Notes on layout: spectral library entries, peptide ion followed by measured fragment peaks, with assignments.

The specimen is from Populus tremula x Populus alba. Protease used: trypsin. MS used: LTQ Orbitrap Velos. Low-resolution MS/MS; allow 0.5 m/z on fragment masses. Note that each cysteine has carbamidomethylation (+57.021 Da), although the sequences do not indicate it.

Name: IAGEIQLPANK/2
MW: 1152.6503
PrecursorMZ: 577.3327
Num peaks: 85
176.01 20
185.00 40
186.68 35
187.33 20
199.06 50
215.18 22
217.03 22
221.08 70
221.99 18
223.20 18
227.21 14
240.18 10
241.10 13
242.15 36 b3
245.19 26
246.21 12
261.19 30 y2
262.15 35
267.15 33
280.99 173
303.37 38
325.32 42
344.26 40
353.23 62 b4-H2O
355.11 330
362.20 67
371.21 179 b4
372.22 59 b4 iso1
392.54 81 y7²⁺
412.52 70
429.26 999 y4
430.20 107 y4 iso1
437.90 147
441.23 117
480.79 126
484.34 164 b5
485.49 224 y9²⁺
499.02 224
542.37 396 y5
543.40 239
549.89 214
558.97 954
560.04 413
567.37 352
568.53 529 parent-H2O²⁺
655.66 157
657.06 278
657.84 187
670.40 451 y6
671.64 153
692.97 324
725.48 538 b7
726.51 235 b7 iso1
743.79 137
757.77 127
780.40 110
781.40 114
783.48 405 y7
784.55 152 y7 iso1
826.42 63
855.48 46
876.67 44
877.71 50
878.41 52
892.54 69
895.71 39
896.49 56
907.74 29
932.91 40
969.61 398 y9
970.56 301 y9 iso1
971.59 64
983.58 37
990.44 22
1007.62 87 b10
1008.66 61 b10 iso1
1009.64 56
1040.75 63 y10
1041.70 51 y10 iso1
1042.37 22
1045.20 21
1050.83 23
1112.60 17
1128.56 16
1164.75 11
How sure: 99%

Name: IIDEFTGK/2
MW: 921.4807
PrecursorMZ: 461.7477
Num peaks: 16
199.11 295 a2
200.19 35
227.11 247 b2
228.08 26
342.16 29 b3
429.15 13
443.05 13
444.02 13
445.06 353
452.30 39 y4
510.35 12
581.26 37 y5
696.30 999 y6
697.29 291 y6 iso1
809.38 64 y7
810.48 31 y7 iso1
How sure: 99%

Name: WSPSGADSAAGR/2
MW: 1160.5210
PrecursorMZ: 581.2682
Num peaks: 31
228.15 15
232.15 13
246.16 14 a2
257.04 41
274.06 42 b2
303.18 13
374.30 16 y4
396.31 15
435.92 25 y10-H2O²⁺
444.85 999 y10²⁺
445.69 22
461.22 55 y5
488.24 19
488.99 13
552.47 24
562.65 33
563.63 76
564.43 38
569.20 28
571.44 66
572.58 163 parent-H2O²⁺
573.35 25
647.43 16
684.23 13
693.30 12
704.41 33 y8
705.40 13 y8 iso1
791.44 31 y9
888.47 274 y10
889.48 84 y10 iso1
975.58 13
How sure: 99%